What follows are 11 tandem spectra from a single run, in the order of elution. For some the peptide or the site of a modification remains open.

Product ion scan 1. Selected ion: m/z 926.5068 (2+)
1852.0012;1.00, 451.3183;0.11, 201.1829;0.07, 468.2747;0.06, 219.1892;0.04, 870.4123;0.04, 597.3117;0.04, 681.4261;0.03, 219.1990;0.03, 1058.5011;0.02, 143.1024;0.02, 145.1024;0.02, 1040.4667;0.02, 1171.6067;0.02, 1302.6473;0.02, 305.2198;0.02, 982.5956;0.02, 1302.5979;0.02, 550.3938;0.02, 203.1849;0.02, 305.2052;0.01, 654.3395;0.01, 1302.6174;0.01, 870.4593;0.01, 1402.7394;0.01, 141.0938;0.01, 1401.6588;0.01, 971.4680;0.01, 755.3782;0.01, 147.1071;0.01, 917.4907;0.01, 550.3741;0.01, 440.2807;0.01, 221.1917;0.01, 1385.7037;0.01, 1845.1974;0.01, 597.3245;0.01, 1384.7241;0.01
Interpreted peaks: 1852.0012 is prec, 451.3183 is y1, 468.2747 is b1, 870.4123 is b5, 681.4261 is y3, 1058.5011 is b7, 1040.4667 is b7-H2O, 982.5956 is y6, 550.3938 is y2, 654.3395 is b3, 1302.6174 is b9, 971.4680 is b6, 755.3782 is b4, 917.4907 is prec-H2O++, 440.2807 is a1, 597.3245 is b2, 1384.7241 is y10
Ranked matches: {"[iTRAQ8plex]-YEGTDTSIMVK[iTRAQ8plex]": "99%"}
Explained intensity: 76%

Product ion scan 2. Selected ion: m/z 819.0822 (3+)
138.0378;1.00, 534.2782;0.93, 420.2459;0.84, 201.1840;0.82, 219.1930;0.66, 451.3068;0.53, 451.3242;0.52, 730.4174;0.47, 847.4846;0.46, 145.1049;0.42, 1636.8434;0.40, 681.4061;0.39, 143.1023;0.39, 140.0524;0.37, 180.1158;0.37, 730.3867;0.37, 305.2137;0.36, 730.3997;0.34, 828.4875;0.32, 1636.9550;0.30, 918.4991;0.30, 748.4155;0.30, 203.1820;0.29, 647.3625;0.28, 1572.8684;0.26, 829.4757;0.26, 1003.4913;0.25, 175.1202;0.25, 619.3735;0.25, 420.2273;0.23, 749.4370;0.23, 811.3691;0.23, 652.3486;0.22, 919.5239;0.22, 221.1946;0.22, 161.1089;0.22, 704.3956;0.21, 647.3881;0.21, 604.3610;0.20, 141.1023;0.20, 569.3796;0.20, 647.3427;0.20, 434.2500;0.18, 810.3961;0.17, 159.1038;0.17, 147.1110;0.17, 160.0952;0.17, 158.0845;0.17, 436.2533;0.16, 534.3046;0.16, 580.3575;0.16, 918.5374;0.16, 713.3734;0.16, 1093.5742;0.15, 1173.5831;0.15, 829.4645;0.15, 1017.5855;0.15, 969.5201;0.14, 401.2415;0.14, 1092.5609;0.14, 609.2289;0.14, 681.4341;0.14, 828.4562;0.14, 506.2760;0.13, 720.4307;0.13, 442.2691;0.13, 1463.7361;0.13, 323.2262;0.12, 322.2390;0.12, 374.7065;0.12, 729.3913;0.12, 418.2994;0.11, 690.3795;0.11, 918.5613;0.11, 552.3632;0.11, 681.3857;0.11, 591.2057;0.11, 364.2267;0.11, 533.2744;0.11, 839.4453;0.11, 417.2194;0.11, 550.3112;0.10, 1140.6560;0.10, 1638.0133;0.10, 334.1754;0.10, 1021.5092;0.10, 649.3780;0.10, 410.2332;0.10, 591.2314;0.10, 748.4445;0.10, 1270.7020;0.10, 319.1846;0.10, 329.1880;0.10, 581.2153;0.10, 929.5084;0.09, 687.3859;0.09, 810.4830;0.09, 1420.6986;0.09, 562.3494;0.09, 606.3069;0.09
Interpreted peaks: no ion series assigned
Ranked matches: not identified

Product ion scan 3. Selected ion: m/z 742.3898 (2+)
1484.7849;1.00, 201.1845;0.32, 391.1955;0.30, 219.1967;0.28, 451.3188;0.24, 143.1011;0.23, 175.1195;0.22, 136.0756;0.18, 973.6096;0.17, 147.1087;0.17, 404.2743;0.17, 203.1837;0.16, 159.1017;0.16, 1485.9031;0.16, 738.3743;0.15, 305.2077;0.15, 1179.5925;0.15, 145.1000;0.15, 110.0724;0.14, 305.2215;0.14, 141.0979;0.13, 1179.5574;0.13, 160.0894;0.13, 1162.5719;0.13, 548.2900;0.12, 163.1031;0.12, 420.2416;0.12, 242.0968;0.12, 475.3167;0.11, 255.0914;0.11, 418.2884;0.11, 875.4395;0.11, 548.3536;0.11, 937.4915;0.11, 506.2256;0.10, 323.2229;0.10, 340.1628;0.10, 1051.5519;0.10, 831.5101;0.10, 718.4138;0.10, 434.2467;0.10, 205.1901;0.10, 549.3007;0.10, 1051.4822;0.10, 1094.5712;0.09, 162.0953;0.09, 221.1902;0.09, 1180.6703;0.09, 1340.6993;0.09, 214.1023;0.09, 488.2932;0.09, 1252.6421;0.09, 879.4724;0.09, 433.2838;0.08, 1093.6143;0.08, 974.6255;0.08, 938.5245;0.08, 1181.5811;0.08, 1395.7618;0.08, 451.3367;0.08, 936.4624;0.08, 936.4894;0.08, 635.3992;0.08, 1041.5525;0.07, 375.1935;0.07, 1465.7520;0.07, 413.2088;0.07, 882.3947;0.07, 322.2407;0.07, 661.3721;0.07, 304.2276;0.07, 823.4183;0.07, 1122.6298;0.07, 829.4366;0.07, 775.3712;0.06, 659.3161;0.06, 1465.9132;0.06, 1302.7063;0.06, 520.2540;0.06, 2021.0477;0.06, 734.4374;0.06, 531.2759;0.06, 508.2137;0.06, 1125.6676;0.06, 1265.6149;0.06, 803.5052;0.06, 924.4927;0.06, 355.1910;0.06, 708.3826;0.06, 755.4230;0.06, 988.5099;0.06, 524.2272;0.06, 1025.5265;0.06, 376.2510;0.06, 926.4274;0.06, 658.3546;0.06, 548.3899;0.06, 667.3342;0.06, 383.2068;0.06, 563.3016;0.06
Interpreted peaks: 391.1955 is y3, 175.1195 is y1, 548.2900 is b2, 506.2256 is y4, 718.4138 is b4, 936.4894 is y8, 661.3721 is b3, 531.2759 is b2-NH3
Ranked matches: {"[iTRAQ8plex]-QDLGLFDSER": "70%"}

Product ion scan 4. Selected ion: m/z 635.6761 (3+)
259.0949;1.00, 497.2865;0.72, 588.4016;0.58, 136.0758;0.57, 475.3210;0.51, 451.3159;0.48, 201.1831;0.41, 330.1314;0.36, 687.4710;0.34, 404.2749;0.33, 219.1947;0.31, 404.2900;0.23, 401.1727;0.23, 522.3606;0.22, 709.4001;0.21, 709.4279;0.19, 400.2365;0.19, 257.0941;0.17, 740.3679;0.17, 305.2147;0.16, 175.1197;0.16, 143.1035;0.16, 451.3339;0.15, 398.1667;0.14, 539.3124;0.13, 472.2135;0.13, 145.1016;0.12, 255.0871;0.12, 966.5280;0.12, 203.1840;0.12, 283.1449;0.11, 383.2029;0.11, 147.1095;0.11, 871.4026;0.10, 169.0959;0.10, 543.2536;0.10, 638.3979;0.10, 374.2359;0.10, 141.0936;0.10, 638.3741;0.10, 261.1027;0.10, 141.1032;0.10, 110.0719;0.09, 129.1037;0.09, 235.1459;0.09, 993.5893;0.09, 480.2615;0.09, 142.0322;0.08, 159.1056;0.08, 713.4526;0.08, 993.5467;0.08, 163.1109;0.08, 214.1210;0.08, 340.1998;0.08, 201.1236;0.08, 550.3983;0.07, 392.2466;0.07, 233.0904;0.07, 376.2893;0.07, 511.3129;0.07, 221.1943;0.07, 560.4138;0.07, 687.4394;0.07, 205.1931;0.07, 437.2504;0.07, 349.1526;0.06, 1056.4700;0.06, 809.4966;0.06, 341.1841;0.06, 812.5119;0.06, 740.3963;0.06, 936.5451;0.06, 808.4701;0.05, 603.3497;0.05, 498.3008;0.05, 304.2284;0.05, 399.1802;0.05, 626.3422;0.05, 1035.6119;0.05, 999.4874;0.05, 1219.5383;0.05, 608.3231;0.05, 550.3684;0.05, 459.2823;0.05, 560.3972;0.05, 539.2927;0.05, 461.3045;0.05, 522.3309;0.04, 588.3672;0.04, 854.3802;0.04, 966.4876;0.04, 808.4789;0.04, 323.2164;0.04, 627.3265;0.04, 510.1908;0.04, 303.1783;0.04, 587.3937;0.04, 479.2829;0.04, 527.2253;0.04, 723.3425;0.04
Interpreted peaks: no ion series assigned
Ranked matches: unidentified
Seems to contain ions of: [iTRAQ8plex]-VALVYGQMNEPPGAR, charge 3, m/z 636.01; its peaks: 175.1197 is y1, 303.1783 is y3, 475.3210 is b2, 497.2865 is y5, 588.4016 is b3, 687.4710 is b4, 740.3679 is y7, 1035.6119 is b7

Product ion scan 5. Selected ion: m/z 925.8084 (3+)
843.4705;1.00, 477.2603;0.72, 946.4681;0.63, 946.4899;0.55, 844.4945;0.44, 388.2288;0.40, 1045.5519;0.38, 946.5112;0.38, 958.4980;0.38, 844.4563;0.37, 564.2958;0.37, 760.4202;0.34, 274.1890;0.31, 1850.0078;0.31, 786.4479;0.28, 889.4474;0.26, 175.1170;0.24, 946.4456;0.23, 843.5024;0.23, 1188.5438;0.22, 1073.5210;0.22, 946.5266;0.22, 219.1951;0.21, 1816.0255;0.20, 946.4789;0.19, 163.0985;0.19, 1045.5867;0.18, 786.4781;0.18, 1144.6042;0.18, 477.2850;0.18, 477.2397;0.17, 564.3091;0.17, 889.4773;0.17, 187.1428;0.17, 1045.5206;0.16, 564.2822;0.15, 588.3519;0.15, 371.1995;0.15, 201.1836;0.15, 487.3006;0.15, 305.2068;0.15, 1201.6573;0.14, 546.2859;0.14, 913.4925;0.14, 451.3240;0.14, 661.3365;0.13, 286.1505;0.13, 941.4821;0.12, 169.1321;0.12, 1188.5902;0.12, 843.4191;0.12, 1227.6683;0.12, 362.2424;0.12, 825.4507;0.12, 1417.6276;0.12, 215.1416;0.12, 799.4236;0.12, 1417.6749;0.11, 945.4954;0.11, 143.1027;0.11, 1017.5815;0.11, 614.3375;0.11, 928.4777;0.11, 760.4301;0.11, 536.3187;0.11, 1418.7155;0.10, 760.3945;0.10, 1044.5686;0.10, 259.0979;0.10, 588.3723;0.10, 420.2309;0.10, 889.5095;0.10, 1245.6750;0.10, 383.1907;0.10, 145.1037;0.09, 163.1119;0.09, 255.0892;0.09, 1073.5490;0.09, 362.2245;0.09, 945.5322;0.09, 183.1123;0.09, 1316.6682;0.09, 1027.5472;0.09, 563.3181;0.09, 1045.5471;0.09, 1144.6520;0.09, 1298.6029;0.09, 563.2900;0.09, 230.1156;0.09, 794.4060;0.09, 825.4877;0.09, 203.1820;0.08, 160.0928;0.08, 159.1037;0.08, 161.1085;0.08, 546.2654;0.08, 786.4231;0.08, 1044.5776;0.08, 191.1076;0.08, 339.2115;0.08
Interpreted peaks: no ion series assigned
Ranked matches: unknown

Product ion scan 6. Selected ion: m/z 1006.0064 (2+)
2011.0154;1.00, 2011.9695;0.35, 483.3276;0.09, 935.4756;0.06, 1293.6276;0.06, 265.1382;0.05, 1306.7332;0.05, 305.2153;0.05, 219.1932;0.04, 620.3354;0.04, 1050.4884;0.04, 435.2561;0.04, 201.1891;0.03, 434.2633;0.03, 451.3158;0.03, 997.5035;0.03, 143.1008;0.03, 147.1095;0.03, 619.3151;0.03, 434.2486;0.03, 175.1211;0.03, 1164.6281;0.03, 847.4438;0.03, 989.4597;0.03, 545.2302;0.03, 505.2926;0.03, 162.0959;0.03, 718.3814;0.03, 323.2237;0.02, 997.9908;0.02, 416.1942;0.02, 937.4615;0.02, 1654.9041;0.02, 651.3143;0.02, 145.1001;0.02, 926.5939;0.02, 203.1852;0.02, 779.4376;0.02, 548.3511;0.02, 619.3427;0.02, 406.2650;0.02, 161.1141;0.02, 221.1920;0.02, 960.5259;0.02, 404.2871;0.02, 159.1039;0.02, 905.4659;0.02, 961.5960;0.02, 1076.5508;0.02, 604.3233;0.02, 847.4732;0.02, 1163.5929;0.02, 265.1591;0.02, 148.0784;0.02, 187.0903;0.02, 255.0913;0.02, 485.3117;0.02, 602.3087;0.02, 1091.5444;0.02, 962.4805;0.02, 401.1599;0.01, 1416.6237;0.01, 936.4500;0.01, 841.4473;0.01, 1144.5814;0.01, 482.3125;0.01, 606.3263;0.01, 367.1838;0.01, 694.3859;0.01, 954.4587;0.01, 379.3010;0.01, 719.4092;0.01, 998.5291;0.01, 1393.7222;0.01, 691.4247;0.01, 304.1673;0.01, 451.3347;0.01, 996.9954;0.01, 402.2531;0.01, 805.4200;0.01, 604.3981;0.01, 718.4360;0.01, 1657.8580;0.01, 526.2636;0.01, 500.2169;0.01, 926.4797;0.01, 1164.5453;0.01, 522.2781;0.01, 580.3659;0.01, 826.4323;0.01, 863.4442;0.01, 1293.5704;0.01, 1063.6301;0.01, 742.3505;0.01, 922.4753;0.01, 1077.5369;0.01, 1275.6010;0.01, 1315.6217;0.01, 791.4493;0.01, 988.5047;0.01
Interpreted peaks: no ion series assigned
Ranked matches: unidentified

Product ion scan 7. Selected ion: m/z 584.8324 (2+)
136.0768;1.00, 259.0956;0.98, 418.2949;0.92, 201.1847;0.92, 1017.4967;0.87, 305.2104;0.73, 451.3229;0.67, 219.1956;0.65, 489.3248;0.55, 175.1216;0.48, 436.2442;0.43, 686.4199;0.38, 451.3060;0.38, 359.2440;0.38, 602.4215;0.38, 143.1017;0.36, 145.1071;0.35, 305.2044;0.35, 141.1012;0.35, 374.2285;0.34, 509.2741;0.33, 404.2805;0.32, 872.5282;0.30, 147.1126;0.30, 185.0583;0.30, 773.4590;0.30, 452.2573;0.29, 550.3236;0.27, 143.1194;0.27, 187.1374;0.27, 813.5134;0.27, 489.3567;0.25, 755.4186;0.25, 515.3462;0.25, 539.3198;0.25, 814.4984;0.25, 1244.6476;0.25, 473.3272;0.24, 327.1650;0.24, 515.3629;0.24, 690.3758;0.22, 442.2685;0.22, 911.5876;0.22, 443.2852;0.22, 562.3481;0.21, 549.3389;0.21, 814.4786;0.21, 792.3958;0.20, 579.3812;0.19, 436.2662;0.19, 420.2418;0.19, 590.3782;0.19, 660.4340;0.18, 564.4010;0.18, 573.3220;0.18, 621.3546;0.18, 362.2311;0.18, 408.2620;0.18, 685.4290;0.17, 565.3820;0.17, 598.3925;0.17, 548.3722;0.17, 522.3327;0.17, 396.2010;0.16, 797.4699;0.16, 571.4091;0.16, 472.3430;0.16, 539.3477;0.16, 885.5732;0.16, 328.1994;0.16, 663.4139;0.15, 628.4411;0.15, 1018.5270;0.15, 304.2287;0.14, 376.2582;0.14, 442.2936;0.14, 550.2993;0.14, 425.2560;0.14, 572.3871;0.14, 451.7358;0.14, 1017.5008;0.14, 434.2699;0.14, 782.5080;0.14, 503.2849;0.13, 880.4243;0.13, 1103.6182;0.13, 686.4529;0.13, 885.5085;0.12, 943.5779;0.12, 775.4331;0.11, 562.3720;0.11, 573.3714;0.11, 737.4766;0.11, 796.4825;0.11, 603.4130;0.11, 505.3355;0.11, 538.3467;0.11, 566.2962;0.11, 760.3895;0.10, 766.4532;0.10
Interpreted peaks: no ion series assigned
Ranked matches: unknown

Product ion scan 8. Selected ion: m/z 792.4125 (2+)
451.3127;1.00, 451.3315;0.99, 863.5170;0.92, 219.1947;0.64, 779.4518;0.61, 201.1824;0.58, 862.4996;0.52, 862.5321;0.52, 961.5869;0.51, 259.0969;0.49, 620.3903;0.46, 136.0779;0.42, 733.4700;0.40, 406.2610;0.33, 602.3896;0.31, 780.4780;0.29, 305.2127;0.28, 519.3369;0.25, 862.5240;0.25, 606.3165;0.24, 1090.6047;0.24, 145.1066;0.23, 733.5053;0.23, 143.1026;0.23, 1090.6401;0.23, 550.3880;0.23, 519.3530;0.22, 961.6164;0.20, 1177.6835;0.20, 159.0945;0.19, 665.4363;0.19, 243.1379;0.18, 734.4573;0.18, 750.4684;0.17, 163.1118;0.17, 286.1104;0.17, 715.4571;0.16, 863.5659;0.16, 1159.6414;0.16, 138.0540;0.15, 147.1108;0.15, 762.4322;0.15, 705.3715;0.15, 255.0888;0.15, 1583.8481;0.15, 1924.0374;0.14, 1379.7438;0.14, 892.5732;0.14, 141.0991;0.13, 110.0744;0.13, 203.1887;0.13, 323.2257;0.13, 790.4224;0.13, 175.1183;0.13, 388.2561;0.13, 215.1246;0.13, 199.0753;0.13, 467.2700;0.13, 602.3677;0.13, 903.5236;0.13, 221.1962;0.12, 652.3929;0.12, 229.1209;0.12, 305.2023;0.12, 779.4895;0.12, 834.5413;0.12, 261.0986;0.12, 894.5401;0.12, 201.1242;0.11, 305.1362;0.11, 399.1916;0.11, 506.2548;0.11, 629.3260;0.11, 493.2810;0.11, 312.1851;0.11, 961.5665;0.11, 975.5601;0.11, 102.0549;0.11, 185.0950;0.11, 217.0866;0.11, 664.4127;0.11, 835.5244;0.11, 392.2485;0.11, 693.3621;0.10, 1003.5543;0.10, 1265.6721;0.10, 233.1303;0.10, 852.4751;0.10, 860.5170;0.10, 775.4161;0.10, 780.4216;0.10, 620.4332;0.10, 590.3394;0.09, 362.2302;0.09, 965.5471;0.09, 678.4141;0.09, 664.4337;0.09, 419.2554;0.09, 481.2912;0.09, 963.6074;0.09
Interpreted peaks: no ion series assigned
Ranked matches: not identified

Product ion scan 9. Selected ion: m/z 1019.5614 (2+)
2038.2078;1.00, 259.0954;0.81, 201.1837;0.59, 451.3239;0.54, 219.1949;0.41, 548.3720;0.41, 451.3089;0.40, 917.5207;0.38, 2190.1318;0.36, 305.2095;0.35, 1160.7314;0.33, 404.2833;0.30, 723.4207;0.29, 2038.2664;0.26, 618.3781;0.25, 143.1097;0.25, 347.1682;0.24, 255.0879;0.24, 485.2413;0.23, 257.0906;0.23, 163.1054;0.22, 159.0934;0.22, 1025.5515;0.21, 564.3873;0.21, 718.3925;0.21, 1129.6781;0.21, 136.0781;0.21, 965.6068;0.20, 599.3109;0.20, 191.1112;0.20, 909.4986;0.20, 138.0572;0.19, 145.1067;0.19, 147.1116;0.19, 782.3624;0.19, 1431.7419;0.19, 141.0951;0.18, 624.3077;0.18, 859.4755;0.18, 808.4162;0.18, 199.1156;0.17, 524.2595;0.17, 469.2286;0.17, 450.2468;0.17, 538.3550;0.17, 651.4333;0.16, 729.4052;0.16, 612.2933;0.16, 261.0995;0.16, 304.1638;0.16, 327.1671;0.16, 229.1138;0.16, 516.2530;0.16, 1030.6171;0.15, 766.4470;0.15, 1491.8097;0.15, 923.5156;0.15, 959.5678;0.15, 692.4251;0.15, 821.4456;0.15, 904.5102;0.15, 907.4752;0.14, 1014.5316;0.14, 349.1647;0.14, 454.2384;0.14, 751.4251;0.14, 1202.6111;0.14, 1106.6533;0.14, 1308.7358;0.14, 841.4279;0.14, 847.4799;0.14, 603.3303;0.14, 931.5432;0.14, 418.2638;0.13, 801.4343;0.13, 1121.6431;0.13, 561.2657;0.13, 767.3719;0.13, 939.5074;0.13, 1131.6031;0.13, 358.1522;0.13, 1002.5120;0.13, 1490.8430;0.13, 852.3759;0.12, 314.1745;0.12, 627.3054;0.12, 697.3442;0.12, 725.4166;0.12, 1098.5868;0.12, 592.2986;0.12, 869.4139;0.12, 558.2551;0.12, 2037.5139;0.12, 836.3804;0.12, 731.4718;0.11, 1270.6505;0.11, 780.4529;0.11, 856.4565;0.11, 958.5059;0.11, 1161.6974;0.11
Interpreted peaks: no ion series assigned
Ranked matches: no peptide assigned

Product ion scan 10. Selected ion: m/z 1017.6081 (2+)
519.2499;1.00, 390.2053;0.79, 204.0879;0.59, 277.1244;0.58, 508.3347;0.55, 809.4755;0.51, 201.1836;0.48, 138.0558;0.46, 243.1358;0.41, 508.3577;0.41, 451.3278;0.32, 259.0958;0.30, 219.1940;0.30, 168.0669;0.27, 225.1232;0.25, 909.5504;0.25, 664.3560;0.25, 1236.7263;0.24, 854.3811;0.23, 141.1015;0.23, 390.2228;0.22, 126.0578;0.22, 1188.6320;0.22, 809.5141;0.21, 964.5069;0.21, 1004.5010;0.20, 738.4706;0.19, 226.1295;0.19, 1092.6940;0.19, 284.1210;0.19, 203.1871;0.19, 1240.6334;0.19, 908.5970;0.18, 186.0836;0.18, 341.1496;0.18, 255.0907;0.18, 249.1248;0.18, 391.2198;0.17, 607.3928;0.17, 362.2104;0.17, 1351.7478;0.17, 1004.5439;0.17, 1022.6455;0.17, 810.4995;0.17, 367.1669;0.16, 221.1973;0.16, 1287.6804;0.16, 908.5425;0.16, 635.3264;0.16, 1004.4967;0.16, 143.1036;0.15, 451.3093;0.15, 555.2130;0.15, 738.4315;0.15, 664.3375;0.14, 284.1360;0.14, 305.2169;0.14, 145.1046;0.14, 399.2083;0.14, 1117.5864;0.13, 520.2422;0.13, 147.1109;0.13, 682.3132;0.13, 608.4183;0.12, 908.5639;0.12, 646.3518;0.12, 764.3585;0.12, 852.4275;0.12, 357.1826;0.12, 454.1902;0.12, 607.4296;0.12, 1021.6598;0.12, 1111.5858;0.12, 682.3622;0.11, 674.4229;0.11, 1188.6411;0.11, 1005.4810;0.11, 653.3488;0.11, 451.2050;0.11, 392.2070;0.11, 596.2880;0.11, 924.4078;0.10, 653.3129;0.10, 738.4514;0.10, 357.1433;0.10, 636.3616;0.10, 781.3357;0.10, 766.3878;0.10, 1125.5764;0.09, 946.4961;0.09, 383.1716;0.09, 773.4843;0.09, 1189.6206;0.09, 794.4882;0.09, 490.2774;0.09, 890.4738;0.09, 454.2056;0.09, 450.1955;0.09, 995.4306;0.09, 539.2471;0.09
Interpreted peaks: no ion series assigned
Ranked matches: unidentified

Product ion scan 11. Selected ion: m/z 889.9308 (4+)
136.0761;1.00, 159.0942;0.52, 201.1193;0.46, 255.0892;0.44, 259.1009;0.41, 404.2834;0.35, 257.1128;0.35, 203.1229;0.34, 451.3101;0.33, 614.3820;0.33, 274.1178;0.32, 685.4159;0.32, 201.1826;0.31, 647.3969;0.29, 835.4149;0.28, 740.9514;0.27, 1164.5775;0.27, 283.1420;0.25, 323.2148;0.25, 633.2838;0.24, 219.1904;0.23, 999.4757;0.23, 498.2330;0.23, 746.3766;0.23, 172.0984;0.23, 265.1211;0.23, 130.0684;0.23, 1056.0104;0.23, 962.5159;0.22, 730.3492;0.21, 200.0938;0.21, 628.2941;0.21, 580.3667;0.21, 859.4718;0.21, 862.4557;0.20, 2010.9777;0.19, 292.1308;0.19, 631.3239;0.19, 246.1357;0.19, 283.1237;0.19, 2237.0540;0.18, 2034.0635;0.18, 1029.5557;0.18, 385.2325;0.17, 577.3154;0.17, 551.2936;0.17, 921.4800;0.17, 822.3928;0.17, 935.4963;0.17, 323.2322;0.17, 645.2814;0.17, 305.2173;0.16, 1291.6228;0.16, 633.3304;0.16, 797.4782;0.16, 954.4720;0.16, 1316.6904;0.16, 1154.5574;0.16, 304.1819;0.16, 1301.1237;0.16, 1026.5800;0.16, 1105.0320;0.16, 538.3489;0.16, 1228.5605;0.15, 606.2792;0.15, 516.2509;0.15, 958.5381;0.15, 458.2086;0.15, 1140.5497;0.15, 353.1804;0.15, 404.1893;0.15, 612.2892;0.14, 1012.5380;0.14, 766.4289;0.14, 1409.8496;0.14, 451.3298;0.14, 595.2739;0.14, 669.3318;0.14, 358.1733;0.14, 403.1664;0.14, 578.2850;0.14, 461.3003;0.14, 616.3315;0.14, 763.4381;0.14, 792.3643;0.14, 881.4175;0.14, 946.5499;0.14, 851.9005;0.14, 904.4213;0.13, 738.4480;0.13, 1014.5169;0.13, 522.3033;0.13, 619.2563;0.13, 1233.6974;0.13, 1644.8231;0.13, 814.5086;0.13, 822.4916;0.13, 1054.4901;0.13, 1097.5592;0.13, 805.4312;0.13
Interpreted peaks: no ion series assigned
Ranked matches: no confident match

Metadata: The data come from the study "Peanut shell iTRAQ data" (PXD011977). Sample origin: Arachis hypogaea. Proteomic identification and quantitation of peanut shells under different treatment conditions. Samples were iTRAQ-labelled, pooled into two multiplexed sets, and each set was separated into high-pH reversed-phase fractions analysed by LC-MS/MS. Experimental condition: run type: fraction series; material: shell; extract: high-pH reversed-phase peptide fraction; itraq channels: mixed treatment conditions. The protease here was trypsin. Run on TripleTOF 5600.